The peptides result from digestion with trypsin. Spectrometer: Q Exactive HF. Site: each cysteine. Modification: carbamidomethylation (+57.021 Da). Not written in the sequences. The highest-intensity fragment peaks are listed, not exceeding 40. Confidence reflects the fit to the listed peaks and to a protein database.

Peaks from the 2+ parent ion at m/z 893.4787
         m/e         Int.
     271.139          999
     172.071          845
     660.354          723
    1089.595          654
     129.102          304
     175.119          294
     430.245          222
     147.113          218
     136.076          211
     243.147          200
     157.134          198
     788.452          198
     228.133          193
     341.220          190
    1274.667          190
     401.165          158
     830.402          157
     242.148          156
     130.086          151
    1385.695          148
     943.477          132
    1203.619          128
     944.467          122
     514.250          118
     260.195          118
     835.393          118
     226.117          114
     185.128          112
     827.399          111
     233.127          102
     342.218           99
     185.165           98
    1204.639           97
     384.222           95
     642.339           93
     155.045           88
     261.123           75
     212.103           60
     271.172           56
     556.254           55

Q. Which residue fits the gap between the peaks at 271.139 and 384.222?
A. Peak-to-peak difference 113.083; matches leucine or isoleucine (L/I), residue mass 113.084.

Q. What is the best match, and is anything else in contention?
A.
1. GNVIQANPGFKPSSEIK 0.99

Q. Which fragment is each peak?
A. 147.113 y1 +K, 260.195 y2 +I, 660.354 y6, 788.452 y7 +K, 1089.595 y10 +PGF, 1203.619 y11 +N, 1274.667 y12 +A, 172.071 b2 +GN, 271.139 b3 +V, 384.222 b4 +I, 129.102 y1-H2O, 130.086 y1-NH3, 642.339 y6-H2O, 1385.695 y13-NH3, 155.045 b2-NH3, 243.147 a3, 212.103 NP internal, 242.148 IQ internal, 341.220 VIQ internal, 401.165 PSSE internal, 430.245 PGFK internal, 514.250 PSSEI internal

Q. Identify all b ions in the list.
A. b2, b3 and b4.

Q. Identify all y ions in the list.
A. y1, y2, y6, y7, y10, y11 and y12.

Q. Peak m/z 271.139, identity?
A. The peak at m/z 271.139 is the ion b3, which here means the first 3 residues (GNV), charge 1+.